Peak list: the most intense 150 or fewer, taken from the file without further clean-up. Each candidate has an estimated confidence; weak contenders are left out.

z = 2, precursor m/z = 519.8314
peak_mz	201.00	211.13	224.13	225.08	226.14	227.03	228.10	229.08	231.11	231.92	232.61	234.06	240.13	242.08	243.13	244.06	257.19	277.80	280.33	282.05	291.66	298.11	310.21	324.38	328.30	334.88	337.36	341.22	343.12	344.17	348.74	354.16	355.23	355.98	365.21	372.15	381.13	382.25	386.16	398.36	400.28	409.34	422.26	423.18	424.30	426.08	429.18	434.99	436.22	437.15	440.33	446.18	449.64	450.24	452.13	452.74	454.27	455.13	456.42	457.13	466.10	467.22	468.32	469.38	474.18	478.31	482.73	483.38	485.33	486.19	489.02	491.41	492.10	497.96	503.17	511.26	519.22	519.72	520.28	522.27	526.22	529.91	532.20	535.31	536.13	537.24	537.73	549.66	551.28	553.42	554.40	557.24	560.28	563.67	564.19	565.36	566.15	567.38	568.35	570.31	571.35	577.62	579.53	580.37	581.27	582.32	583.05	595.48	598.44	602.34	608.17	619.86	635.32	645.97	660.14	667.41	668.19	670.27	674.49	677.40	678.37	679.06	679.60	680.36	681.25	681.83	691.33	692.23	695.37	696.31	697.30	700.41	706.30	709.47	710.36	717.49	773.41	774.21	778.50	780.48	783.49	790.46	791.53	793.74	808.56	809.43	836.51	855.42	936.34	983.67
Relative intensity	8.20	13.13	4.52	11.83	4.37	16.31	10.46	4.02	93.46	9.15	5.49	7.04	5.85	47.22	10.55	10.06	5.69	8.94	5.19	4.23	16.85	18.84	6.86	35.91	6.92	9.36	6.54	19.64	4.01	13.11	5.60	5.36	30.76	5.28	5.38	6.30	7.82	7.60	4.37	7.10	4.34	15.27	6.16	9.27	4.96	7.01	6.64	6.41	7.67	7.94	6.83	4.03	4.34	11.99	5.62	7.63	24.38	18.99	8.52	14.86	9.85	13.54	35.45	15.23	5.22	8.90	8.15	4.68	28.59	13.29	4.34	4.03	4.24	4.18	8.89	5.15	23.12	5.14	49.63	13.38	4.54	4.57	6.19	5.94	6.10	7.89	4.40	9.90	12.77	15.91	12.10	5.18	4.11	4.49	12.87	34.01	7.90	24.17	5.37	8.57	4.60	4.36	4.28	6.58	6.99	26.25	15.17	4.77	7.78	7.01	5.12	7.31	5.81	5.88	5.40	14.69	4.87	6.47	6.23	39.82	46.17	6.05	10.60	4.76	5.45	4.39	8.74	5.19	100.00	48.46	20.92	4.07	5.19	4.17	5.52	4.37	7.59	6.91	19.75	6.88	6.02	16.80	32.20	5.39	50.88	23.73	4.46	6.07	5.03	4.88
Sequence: LQVGSPIIIV
Match confidence: confident
Modified residues: none | Molecular formula: C49H87N11O13 | Calculated monoisotopic mass: 1037.6485 Da | Error: -0.2 ppm | Matched intensity: 31% | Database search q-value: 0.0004 | Observed mass: 1037.648 Da | Peptide ends: one end was not made by the enzyme
Peaks accounted for:
mz,ion
224.13,b2-18
225.08,b2-17
231.11,y2
242.08,b2
341.22,b3
344.17,y3
381.13,b4-17
398.36,b4
457.13,y4
467.22,b5-18
485.33,b5
582.32,b6
677.40,b7-18
695.37,b7
696.31,b7+i
790.46,b8-18
808.56,b8
809.43,b8+i

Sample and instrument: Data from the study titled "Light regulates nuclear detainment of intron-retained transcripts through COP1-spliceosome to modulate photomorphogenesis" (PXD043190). The sample derives from Arabidopsis thaliana. The study asks how light and the E3 ligase COP1 control intron retention and nuclear detainment of intron-retained transcripts through the spliceosome during Arabidopsis seedling photomorphogenesis. For this proteomics part, tagged dominant cop1-6 suppressor proteins (DCS1–DCS6) were immunoprecipitated from overexpression lines, and co-purified proteins were identified to define the DCS interactomes and their links to the spliceosome. Conditions of this sample: genotype: DCS6 overexpression (YFP tag); treatment: immunoprecipitation bait DCS6 (YFP tag). Enzyme used for proteolysis: trypsin. MS2 spectra: HCD, acquired on Orbitrap Fusion. Expect fragment mass errors of up to 0.5 m/z.